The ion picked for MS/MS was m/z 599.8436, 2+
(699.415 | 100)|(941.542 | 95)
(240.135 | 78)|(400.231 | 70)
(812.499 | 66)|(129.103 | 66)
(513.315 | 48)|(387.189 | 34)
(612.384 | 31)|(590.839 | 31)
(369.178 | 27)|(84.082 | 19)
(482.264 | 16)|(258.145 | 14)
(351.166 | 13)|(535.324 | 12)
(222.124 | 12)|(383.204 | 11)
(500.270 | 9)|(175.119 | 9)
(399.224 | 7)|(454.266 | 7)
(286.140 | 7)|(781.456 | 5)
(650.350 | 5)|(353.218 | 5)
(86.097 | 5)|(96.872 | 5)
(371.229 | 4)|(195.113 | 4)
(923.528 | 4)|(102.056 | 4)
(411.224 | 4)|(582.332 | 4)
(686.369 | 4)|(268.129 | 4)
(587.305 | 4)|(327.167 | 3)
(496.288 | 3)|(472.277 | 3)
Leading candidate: EKELSVLPQR
Probability correct: 99%
Modified residues: none; Formula: C52H91N15O17; Precursor error: +0.8 ppm; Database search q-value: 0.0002; Species: Saccharomyces cerevisiae; Residues whose order the peaks leave open: P8-Q9
Identified fragments:
(699.415 | 100) y6|(941.542 | 95) y8
(240.135 | 78) b2-H2O|(400.231 | 70) y3
(812.499 | 66) y7|(129.103 | 66) none
(513.315 | 48) y4|(387.189 | 34) b3
(612.384 | 31) y5|(590.839 | 31) parent-H2O++
(369.178 | 27) b3-H2O|(84.082 | 19) immonium K-NH3
(482.264 | 16) b4-H2O|(258.145 | 14) b2
(351.166 | 13) none|(535.324 | 12) y9++
(222.124 | 12) none|(383.204 | 11) y3-NH3
(500.270 | 9) b4|(175.119 | 9) y1
(399.224 | 7) none|(454.266 | 7) none
(286.140 | 7) none|(781.456 | 5) none
(650.350 | 5) none|(353.218 | 5) KEL-H2O internal
(86.097 | 5) immonium L/I|(96.872 | 5) none
(371.229 | 4) KEL internal|(195.113 | 4) none
(923.528 | 4) y8-H2O|(102.056 | 4) a1
(411.224 | 4) none|(582.332 | 4) none
(686.369 | 4) b6|(268.129 | 4) none
(587.305 | 4) b5|(327.167 | 3) none
(496.288 | 3) y4-NH3|(472.277 | 3) a4

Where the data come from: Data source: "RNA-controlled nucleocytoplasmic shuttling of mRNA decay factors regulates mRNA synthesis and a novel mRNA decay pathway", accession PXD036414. The sample material stems from Saccharomyces cerevisiae. Sample conditions: treatment: anti-FLAG pull-down (bait Xrn1-FLAG); extract: SDS-PAGE in-gel tryptic digest. The peptides come from proteins digested with trypsin. For these measurements the instrument was Q Exactive and fragmentation was done by HCD.